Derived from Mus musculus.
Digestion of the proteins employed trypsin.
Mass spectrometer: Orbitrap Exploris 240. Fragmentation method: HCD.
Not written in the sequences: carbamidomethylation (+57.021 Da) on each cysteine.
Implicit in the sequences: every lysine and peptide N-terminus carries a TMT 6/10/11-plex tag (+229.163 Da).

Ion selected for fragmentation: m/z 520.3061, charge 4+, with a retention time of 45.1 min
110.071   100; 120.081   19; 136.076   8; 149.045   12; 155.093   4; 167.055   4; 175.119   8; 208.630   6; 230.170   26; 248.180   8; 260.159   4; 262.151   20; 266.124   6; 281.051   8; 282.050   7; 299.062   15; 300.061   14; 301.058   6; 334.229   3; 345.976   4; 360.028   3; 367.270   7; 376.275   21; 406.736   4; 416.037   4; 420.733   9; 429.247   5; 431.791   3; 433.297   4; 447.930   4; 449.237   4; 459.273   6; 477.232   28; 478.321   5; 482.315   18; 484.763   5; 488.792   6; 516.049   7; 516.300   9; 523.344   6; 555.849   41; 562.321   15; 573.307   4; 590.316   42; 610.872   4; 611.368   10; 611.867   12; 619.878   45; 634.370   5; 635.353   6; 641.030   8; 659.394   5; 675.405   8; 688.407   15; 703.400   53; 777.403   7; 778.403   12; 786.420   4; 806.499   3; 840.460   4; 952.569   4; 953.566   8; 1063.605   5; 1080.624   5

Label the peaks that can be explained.
376.275: y(1)
367.270: y(2)++
431.791: y(3)++
482.315: y(4)++
555.849: y(5)++
619.878: y(6)++
688.407: y(7)++
459.273: y(7)+++
477.232: b(2)
590.316: b(3)
703.400: b(4)
840.460: b(5)
420.733: b(5)++
484.763: b(6)++
610.872: y(6)-H2O++
611.368: y(6)-NH3++
449.237: a(2)
562.321: a(3)
675.405: a(4)
516.049: parent-NH3++++
266.124: internal HQ
110.071: imm(H)
120.081: imm(F)
230.170: intact tag
516.300: parent-NH3++++ iso1
611.867: y(6)-NH3++ iso1

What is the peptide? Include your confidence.
SCLLHQFTEKK (confident)

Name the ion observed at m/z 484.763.
m/z 484.763 is b(6)++: the first 6 residues (SCLLHQ), charge 2+.

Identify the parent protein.
Ras-related protein Rab-14 (Rab14, Q91V41), residues 25 to 35.